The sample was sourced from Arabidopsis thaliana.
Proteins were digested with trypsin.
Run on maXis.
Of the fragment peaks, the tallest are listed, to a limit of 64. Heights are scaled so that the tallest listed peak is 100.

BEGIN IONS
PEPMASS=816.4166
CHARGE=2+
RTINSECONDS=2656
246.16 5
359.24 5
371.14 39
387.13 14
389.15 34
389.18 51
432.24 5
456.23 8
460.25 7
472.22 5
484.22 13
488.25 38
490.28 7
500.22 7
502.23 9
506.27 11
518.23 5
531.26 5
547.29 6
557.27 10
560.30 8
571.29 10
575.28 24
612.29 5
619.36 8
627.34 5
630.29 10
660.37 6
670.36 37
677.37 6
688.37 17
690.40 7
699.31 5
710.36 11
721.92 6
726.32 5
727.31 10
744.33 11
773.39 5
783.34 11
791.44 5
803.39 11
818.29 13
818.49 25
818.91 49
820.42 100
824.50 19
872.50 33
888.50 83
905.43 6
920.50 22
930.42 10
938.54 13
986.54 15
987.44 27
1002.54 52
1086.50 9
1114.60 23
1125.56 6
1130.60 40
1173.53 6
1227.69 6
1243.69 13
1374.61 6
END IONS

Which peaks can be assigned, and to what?
888.50	y8
1002.54	y9
1130.60	y10
371.14	b3-H2O
389.15	b3
824.50	y8-CH4SO
1243.69	y11
938.54	y9-CH4SO
484.22	b4-H2O
744.33	b6
506.27	y4
630.29	b5
727.31	b6-NH3
502.23	b4
619.36	y5
690.40	y6
677.37	y12-H2O 2+
359.24	y3
246.16	y2
726.32	b6-H2O
791.44	y7

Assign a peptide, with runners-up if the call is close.
  EMQIQNPTAIM(ox)IAR [99%]